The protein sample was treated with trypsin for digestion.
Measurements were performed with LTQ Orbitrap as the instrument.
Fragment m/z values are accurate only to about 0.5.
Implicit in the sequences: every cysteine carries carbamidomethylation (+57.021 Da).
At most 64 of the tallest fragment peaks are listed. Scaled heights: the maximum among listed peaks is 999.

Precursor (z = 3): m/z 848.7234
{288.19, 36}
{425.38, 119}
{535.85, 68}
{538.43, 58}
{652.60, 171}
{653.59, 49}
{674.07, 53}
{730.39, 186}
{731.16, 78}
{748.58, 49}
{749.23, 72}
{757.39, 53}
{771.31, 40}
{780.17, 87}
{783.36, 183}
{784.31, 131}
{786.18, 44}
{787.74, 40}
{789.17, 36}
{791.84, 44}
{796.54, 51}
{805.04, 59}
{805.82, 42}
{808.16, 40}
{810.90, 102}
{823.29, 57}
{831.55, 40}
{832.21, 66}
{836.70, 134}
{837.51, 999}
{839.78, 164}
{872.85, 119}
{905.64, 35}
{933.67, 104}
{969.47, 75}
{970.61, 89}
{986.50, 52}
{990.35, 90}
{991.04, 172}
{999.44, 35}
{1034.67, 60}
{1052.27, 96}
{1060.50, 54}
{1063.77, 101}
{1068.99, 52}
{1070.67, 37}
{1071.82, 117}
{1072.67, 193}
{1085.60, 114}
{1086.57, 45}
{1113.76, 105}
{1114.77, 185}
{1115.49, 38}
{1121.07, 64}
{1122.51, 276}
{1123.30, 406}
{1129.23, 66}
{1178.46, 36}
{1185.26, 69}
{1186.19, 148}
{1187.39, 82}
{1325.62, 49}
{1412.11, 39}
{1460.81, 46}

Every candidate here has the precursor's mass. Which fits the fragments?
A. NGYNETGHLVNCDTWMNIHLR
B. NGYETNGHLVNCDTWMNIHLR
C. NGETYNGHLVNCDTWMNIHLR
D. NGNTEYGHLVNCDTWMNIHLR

C; NGETYNGHLVNCDTWMNIHLR. Count of matched b and y ions: 19 for A, 20 for B, 22 for C and 19 for D.

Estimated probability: 99%
Labelled peaks:
1122.51 → y18++
730.39 → y11++
783.36 → y6
652.60 → y5
836.70 → y13++
425.38 → y3
872.85 → b15-H2O++ or b15-NH3++
1085.60 → b10
1113.76 → y18-H2O++
933.67 → y15++
810.90 → y20+++
990.35 → y16++
780.17 → y12++
535.85 → y8++
1129.23 → b19++
538.43 → y4
1060.50 → b18++
986.50 → b9
653.59 → y5 isotope
1086.57 → b10 isotope
1070.67 → y8
288.19 → y2